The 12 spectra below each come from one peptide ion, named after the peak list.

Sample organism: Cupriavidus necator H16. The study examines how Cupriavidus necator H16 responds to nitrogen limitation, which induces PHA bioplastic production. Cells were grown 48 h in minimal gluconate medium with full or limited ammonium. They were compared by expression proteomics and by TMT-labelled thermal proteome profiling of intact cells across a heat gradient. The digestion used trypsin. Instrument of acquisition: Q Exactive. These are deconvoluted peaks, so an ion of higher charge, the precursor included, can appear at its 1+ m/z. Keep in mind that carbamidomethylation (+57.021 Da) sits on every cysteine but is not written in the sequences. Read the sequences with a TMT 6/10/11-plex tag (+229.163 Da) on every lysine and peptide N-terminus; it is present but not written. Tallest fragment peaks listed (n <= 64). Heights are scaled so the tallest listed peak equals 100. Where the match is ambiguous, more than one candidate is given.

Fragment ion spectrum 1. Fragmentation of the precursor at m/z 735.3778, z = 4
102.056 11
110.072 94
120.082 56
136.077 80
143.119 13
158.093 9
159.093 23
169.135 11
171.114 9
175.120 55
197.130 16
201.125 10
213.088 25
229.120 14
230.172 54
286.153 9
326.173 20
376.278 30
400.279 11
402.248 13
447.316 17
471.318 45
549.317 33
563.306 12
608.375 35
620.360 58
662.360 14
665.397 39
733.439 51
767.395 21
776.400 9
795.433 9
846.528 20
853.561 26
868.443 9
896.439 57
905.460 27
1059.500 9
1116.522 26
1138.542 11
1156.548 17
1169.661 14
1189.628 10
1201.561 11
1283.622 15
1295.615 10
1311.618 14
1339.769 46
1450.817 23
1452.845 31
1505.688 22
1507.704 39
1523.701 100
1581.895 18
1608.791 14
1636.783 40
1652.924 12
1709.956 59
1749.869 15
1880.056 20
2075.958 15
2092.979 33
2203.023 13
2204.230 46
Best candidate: GLAHGM[Oxidation]CTTHPDLINNDLLAFVQR 99%
Formula: C124[13C]4H205N36[15N]O38S2
Error: +1.0 ppm
Explained intensity: 55%
From protein: Alpha/beta hydrolase (H16_A2213, Q0K9L1)
Peak assignments:
y1 175.12
y3 402.25
y4 549.32
y5 620.36
y6 733.44
y7 846.53
y10 1189.63
b2 400.28
b3 471.32
b4 608.38
b5 665.40
b10 1311.62
b12 1523.70
b13 1636.78
b14 1749.87
b17 2092.98
y1-NH3 158.09
y2-NH3 286.15
b9-H2O 1156.55
b12-H2O 1505.69
b17-NH3 2075.96
a10 1283.62
a13 1608.79
int DL-CO 201.13
int PD 213.09
int DL 229.12
int PDL 326.17
imm(H) 110.07
imm(F) 120.08
cleaved tag 230.17

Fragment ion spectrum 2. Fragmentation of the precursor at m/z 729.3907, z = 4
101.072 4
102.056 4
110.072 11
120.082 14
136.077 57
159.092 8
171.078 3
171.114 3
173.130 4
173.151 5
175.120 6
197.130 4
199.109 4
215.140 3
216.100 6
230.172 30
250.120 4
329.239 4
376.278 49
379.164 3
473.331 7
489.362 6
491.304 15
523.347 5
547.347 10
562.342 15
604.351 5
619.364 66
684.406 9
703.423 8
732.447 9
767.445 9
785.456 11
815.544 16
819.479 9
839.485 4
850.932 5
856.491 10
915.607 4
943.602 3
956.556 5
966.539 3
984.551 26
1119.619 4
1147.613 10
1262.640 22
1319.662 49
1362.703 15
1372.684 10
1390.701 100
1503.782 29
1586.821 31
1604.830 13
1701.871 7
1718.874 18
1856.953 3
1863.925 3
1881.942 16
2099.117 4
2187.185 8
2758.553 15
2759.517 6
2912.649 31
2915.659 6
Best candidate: VFAHTAQYDGAITNYLTSLGADK 99%
Formula: C126[13C]8H206N30[15N]2O40
Error: +2.0 ppm
Explained intensity: 80%
From protein: Bifunctional purine biosynthesis protein PurH (purH, Q0KEC0)
Peak assignments:
y1 376.28
y2 491.30
y3 562.34
y4 619.36
y5 732.45
y6 819.48
b1 329.24
b3 547.35
b4 684.41
b5 785.46
b6 856.49
b7 984.55
b8 1147.61
b9 1262.64
b10 1319.66
b11 1390.70
b12 1503.78
b13 1604.83
b14 1718.87
b15 1881.94
b5-H2O 767.45
b7-H2O 966.54
b11-H2O 1372.68
b13-H2O 1586.82
b14-H2O++ 850.93
b15-H2O 1863.93
a7 956.56
a8 1119.62
a11 1362.70
int LG 171.11
int IT-H2O 197.13
int IT 215.14
int TN 216.10
int TNY 379.16
imm(Q) 101.07
imm(H) 110.07
imm(F) 120.08
imm(Y) 136.08
cleaved tag 230.17

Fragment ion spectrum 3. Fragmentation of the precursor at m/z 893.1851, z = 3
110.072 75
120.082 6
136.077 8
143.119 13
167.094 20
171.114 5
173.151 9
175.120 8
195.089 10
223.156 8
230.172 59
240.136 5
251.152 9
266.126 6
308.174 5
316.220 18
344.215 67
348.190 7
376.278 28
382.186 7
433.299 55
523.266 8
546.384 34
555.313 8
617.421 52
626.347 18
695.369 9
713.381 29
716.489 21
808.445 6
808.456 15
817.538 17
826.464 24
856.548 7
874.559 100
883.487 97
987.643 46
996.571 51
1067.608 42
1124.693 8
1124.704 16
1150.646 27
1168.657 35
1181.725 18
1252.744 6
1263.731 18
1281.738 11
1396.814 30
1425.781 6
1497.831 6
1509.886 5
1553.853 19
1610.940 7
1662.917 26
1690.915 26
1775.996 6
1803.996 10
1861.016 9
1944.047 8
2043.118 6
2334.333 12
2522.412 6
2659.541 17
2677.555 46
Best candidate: NPGGASLGLATIGSAGHLGTVALGK 99%
Formula: C112[13C]8H203N31[15N]2O35
Error: +0.2 ppm
Explained intensity: 92%
From protein: Probable extra-cytoplasmic solute receptor (H16_A1883, Q0KAI7)
Peak assignments:
y1 376.28
y2 433.30
y3 546.38
y4 617.42
y5 716.49
y6 817.54
y7 874.56
y8 987.64
y9 1124.70
y10 1181.73
y13 1396.81
y15 1610.94
y24 2334.33
b1 344.22
b4 555.31
b5 626.35
b6 713.38
b7 826.46
b8 883.49
b9 996.57
b10 1067.61
b11 1168.66
b12 1281.74
b16 1553.85
b17 1690.92
b18 1804.00
b19 1861.02
y7-H2O 856.55
b6-H2O 695.37
b7-H2O 808.46
b11-H2O 1150.65
b12-H2O 1263.73
b20-H2O 1944.05
b21-H2O 2043.12
a1 316.22
a17 1662.92
a18 1776.00
prec 2677.56
int LG-CO 143.12
int GH-CO 167.09
int LG 171.11
int GH 195.09
int HL-CO 223.16
int HL 251.15
int AGH 266.13
int GHL 308.17
imm(H) 110.07
cleaved tag 230.17

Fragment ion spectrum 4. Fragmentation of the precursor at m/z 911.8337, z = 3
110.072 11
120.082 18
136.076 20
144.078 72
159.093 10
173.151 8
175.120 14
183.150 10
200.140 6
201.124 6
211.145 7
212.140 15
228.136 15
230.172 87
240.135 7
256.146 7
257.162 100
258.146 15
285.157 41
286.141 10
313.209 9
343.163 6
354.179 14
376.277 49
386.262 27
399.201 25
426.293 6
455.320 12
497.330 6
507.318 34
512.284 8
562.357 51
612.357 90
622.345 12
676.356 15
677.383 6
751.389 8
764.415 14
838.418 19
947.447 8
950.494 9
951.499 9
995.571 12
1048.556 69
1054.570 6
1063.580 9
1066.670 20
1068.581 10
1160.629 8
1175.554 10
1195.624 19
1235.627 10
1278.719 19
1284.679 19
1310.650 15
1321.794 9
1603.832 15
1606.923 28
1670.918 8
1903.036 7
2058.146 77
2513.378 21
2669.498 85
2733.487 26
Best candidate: M[Oxidation]LADPKPASLGDIWSDWK 99%
Formula: C117[13C]12H200N25[15N]3O34S
Error: -0.9 ppm
Explained intensity: 39%
From protein: Hypothetical lipoprotein (H16_B2304, Q0JYT8)
Peak assignments:
y1 376.28
y2 562.36
y3 677.38
y4 764.42
y5 950.49
y6 1063.58
y8 1235.63
y12 1603.83
y14 2058.15
b4 676.36
b12 1670.92
b2-CH4SO 426.29
b3-CH4SO 497.33
b4-CH4SO 612.36
b6-CH4SO 1066.67
b9-CH4SO 1321.79
b12-CH4SO 1606.92
prec 2733.49
imm(W) 159.09
cleaved tag 230.17
y5 isotope 951.50

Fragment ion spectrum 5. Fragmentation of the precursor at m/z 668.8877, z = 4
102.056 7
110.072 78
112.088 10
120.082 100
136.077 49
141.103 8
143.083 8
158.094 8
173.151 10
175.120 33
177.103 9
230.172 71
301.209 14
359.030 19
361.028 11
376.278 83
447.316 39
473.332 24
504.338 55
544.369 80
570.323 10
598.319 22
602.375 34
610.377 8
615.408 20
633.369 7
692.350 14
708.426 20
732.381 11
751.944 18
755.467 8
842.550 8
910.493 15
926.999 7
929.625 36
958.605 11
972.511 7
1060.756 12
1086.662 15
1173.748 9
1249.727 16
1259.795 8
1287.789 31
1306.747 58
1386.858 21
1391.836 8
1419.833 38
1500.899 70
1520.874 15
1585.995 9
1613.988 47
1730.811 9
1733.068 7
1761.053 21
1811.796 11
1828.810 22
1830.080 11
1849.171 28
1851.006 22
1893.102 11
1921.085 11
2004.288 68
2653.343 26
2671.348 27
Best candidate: ALTGKPFNVNLFCHAPAK 99%
Formula: C115[13C]12H201N28[15N]3O29S
Error: -0.9 ppm
Explained intensity: 48%
From protein: Nitronate monooxygenase (H16_B1763, Q0K0C9)
Peak assignments:
y1 376.28
y2 447.32
y3 544.37
y4 615.41
b1 301.21
b5 929.63
b7 1173.75
b8 1287.79
b9 1386.86
b10 1500.90
b11 1613.99
b12 1761.05
b13 1921.09
a8 1259.80
a11 1586.00
a12 1733.07
a13 1893.10
imm(H) 110.07
imm(F) 120.08
cleaved tag 230.17

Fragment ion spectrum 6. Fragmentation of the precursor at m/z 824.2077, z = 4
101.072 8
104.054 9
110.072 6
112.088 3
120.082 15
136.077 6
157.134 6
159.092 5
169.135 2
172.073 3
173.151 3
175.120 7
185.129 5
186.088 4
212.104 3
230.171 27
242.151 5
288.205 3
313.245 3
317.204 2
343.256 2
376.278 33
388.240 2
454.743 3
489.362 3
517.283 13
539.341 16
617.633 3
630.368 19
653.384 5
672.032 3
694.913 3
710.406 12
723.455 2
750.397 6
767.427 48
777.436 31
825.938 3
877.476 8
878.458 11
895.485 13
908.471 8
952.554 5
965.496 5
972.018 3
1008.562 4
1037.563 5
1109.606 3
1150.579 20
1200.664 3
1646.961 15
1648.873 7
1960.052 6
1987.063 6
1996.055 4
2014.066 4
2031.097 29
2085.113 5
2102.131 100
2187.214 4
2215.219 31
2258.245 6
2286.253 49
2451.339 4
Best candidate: SAELFMGNAGTAIRPLTAALALQGGNYK 99%
Formula: C141[13C]8H243N37[15N]2O42S
Error: +0.3 ppm
Explained intensity: 84%
From protein: 3-phosphoshikimate 1-carboxyvinyltransferase (aroA, Q0KDH9)
Peak assignments:
y1 376.28
y2 539.34
y3 653.38
y4 710.41
y5 767.43
y6 895.49
y7 1008.56
b1 317.20
b2 388.24
b3 517.28
b4 630.37
b5 777.44
b6 908.47
b7 965.50
b9 1150.58
b14 1648.87
b17 1960.05
b18 2031.10
b19 2102.13
b20 2215.22
b21 2286.25
y5-NH3 750.40
y6-NH3 878.46
b17-NH3++ 972.02
b18-NH3 2014.07
b19-NH3 2085.11
a20 2187.21
a21 2258.25
int AI-CO 157.13
int GN 172.07
int AI 185.13
int NA 186.09
int LQ 242.15
imm(Q) 101.07
imm(M) 104.05
imm(R-NH3) 112.09
imm(F) 120.08
imm(Y) 136.08
cleaved tag 230.17

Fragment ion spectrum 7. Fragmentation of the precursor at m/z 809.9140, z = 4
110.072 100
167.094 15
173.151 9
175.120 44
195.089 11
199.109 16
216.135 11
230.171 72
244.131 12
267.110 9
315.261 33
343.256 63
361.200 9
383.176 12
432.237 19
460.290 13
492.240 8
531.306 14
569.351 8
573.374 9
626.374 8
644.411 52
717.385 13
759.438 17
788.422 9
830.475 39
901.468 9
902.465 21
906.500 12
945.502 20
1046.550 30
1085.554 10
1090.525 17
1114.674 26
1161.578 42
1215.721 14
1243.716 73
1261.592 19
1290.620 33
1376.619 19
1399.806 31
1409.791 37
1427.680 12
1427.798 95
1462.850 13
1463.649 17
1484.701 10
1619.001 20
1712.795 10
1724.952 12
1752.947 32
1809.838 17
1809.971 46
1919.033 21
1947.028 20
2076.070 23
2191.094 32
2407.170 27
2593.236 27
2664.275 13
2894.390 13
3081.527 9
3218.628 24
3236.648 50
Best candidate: LPEGMKEPSPPMGHEDTDADAIATIR 99%
Formula: C133[13C]8H228N34[15N]2O46S2
Error: +0.3 ppm
Explained intensity: 81%
From protein: Ribosomal silencing factor RsfS (rsfS, Q0KD63)
Peak assignments:
y1 175.12
y4 460.29
y5 573.37
y6 644.41
y7 759.44
y8 830.48
y9 945.50
y10 1046.55
y11 1161.58
y12 1290.62
y13 1427.68
y14 1484.70
y16 1712.80
y17 1809.84
y25 2894.39
b1 343.26
b3 569.35
b4 626.37
b6 1114.67
b7 1243.72
b9 1427.80
b12 1752.95
b13 1809.97
b14 1947.03
b15 2076.07
b16 2191.09
b18 2407.17
b20 2593.24
b21 2664.28
b9-H2O 1409.79
a1 315.26
a7 1215.72
a9 1399.81
a12 1724.95
a14 1919.03
prec 3236.65
int GH-CO 167.09
int GH 195.09
int HE 267.11
int PPMG 383.18
int PEGMKE 901.47
imm(H) 110.07
cleaved tag 230.17

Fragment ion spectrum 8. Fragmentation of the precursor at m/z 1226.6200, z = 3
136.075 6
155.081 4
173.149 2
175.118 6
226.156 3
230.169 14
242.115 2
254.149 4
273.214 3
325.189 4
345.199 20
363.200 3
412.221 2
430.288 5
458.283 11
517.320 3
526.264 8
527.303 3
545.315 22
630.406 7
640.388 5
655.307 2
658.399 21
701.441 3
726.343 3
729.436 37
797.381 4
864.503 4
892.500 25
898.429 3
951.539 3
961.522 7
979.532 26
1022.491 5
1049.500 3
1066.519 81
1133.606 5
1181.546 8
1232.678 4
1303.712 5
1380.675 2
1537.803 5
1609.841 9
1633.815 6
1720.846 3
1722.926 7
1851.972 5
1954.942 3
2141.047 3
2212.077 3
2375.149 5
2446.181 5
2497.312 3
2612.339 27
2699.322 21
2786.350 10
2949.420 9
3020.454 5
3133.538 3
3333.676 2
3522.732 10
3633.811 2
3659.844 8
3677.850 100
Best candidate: DLSLAYSPGVAYACEEIAKDPATAAEYTSR 99%
Formula: C156[13C]8H255N37[15N]2O54S
Error: +1.2 ppm
Explained intensity: 93%
From protein: Malic enzyme (NADP) (maeB, Q0KCX7)
Peak assignments:
y1 175.12
y3 363.20
y4 526.26
y5 655.31
y6 726.34
y7 797.38
y8 898.43
y10 1066.52
y11 1181.55
y13 1609.84
y14 1722.93
y15 1851.97
y17 2141.05
y18 2212.08
y19 2375.15
y20 2446.18
y23 2699.32
y24 2786.35
y25 2949.42
y26 3020.45
y27 3133.54
y29 3333.68
b1 345.20
b2 458.28
b3 545.32
b4 658.40
b5 729.44
b6 892.50
b7 979.53
b9 1133.61
b10 1232.68
b11 1303.71
b13 1537.80
b19 2497.31
b20 2612.34
y10-NH3 1049.50
b3-H2O 527.30
b4-H2O 640.39
b7-H2O 961.52
a2 430.29
a3 517.32
a4 630.41
a5 701.44
a6 864.50
a7 951.54
prec 3677.85
int PG 155.08
int SPG 242.12
int PGV 254.15
int PGVA 325.19
int PATAA 412.22
imm(Y) 136.08
cleaved tag 230.17

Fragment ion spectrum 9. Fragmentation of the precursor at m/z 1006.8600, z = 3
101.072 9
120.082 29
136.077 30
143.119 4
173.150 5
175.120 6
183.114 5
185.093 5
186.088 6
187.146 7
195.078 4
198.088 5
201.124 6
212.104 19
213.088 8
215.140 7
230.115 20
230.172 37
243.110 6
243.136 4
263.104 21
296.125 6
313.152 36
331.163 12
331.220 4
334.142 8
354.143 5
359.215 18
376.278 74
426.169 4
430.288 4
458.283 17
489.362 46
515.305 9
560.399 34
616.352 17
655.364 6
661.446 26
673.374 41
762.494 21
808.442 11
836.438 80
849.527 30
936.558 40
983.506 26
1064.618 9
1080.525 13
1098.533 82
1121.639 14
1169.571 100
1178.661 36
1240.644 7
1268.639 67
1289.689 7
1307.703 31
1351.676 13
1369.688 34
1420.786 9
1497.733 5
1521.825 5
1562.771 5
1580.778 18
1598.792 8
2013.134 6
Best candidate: EVGTGYFDAVTQTIEGGQSSTTALK 99%
Formula: C126[13C]8H214N30[15N]2O46
Error: -0.6 ppm
Explained intensity: 95%
From protein: Isocitrate lyase (iclB, Q0K9J7)
Peak assignments:
y1 376.28
y2 489.36
y3 560.40
y4 661.45
y5 762.49
y6 849.53
y7 936.56
y8 1064.62
y9 1121.64
y10 1178.66
y11 1307.70
y12 1420.79
y13 1521.83
b1 359.22
b2 458.28
b3 515.31
b4 616.35
b5 673.37
b6 836.44
b7 983.51
b8 1098.53
b9 1169.57
b10 1268.64
b11 1369.69
b12 1497.73
b13 1598.79
y11-H2O 1289.69
b5-H2O 655.36
b8-H2O 1080.53
b11-H2O 1351.68
b13-H2O 1580.78
a2 430.29
a6 808.44
a10 1240.64
int VT-H2O 183.11
int GQ 186.09
int TI-CO 187.15
int VT 201.12
int TQ-H2O 212.10
int TI 215.14
int TQ 230.12
int GGQ 243.11
int IE 243.14
int FD 263.10
int TQT-H2O 313.15
int TQT 331.16
int FDA 334.14
int YFD 426.17
imm(Q) 101.07
imm(F) 120.08
imm(Y) 136.08
cleaved tag 230.17

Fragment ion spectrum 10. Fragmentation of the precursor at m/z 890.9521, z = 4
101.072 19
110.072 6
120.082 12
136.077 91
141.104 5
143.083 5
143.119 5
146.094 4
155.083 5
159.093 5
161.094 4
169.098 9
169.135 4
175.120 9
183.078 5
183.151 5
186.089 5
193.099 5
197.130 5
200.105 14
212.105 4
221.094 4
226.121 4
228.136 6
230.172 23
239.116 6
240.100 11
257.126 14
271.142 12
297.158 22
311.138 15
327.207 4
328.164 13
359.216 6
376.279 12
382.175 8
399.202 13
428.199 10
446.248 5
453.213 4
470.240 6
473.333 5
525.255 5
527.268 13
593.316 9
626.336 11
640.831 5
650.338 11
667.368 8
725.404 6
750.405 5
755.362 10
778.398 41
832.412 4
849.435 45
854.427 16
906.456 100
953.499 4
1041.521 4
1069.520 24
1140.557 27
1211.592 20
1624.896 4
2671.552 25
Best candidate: ESFGQAGYAAPMPAQMVVVQQALAQQAAAQQAA 90%
Formula: C152[13C]4H247N42[15N]O48S2
Error: +1.1 ppm
Explained intensity: 75%
From protein: Small-conductance mechanosensitive channel (mscS3, Q0K1V1)
Peak assignments:
y2 161.09
b1 359.22
b2 446.25
b3 593.32
b4 650.34
b5 778.40
b6 849.44
b7 906.46
b8 1069.52
b9 1140.56
b10 1211.59
y2-H2O 143.08
y3-H2O 271.14
y4-H2O 399.20
b6-NH3 832.41
a5 750.41
a8 1041.52
int AP-CO 141.10
int AP 169.10
int GQ 186.09
int GY-CO 193.10
int QA 200.11
int GY 221.09
int VQ 228.14
int QQ 257.13
int PAQ 297.16
int VVQ 327.21
int QQA 328.16
int MPAQ 428.20
int PMPAQ 525.26
int PAQMV 527.27
int PAQMVV 626.34
imm(Q) 101.07
imm(F) 120.08
imm(Y) 136.08
cleaved tag 230.17

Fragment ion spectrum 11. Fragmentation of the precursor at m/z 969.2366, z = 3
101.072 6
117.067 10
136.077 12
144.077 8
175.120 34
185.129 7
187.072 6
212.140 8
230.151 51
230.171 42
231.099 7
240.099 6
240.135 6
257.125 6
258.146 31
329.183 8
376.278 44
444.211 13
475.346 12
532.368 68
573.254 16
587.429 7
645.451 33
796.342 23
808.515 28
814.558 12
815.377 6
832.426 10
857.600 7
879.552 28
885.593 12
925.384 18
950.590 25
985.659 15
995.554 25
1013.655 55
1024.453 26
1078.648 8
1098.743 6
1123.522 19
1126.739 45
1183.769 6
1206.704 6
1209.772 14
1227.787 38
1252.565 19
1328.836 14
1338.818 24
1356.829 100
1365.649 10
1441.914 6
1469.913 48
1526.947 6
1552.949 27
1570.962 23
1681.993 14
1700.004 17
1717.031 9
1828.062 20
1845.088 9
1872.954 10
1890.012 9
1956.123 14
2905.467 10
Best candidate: KLNAQLTELTEQQAAYIGVK 99%
Formula: C122[13C]12H224N29[15N]3O38
Error: -0.5 ppm
Explained intensity: 67%
From protein: Adenosylhomocysteinase (ahcY, Q0KF25)
Peak assignments:
y1 376.28
y2 475.35
y3 532.37
y4 645.45
y5 808.52
y6 879.55
y7 950.59
y8 1078.65
y9 1206.70
b1 587.43
b3 814.56
b4 885.59
b5 1013.66
b6 1126.74
b7 1227.79
b8 1356.83
b9 1469.91
b10 1570.96
b11 1700.00
b12 1828.06
b13 1956.12
b7-H2O 1209.77
b8-H2O 1338.82
b10-H2O 1552.95
b11-H2O 1681.99
a4 857.60
a5 985.66
a6 1098.74
a8 1328.84
a9 1441.91
int TE 231.10
int QQ 257.13
imm(Q) 101.07
imm(Y) 136.08
cleaved tag 230.17

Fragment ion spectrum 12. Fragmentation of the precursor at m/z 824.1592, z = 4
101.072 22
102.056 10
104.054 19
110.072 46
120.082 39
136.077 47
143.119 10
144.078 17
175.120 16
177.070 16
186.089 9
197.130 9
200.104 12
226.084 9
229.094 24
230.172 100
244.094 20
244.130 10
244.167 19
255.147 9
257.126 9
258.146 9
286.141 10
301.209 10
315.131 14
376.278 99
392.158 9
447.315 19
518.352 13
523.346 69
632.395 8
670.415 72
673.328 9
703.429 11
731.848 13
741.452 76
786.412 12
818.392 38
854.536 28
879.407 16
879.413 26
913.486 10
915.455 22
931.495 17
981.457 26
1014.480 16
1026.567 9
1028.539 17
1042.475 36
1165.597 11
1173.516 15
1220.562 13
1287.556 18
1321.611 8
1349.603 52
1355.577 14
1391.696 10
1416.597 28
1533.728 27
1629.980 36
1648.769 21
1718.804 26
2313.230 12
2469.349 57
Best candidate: VRDMEEACEIANAIAPEHLEISAENPR 90%
Formula: C135[13C]4H226N39[15N]O48S2
Error: +1.8 ppm
Explained intensity: 27%
From protein: Histidinol dehydrogenase (hisD, Q0K687)
Peak assignments:
y1 175.12
y6 673.33
y7 786.41
y8 915.46
y9 1028.54
y10 1165.60
y12 1391.70
b8 1220.56
b9 1349.60
b10++ 731.85
b11 1533.73
b13 1718.80
y2-NH3 255.15
a9 1321.61
imm(E) 102.06
imm(M) 104.05
imm(H) 110.07
cleaved tag 230.17